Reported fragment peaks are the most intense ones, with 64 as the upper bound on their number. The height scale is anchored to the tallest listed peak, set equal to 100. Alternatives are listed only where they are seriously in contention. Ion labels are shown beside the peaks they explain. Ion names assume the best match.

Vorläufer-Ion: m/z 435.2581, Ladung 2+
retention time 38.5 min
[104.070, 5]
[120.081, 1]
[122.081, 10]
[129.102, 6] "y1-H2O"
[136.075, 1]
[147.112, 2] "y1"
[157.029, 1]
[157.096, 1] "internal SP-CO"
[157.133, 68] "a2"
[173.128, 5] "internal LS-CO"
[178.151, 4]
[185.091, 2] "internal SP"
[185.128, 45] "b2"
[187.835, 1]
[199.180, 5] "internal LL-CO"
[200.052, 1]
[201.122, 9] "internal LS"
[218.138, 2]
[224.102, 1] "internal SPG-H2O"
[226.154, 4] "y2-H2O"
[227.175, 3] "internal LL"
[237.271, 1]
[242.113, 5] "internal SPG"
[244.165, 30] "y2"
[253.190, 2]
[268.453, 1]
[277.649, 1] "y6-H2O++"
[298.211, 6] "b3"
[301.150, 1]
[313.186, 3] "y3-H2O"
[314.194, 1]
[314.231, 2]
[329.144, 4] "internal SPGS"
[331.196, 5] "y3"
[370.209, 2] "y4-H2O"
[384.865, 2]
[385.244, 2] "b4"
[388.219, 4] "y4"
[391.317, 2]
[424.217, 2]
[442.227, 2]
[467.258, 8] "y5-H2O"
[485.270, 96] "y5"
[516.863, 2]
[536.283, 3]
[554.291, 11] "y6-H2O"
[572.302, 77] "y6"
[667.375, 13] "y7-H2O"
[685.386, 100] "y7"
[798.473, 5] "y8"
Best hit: ALLSPGSPK [99%]
Modified residues: none; Intensity explained: 91%; Bonds covered: 8 of 8; Protein match: Akirin-1 (AKIRIN1, Q9H9L7); Protein positions: 16-24; Taxon: Homo sapiens; Order taken from the database: none

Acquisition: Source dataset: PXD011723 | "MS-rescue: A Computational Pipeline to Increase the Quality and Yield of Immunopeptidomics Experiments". The analysed material came from Homo sapiens. Detergent lysis, W6/32 anti-HLA class I immunoprecipitation, acid elution, reversed-phase prefractionation pooled into two fractions (odd/even), nano-UPLC-MS/MS on Orbitrap Fusion Lumos, unspecific cleavage, label-free. Conditions of this sample: strain: Jurkat; material: cells; health: T-cell acute lymphoblastic leukemia; treatment: lysis with sodium deoxycholate; dose: 0.25% (w/v); extract: HLA class I immunoprecipitation (W6/32); fraction: pooled odd fractions. Protease: none. Which instrument? Orbitrap Fusion Lumos.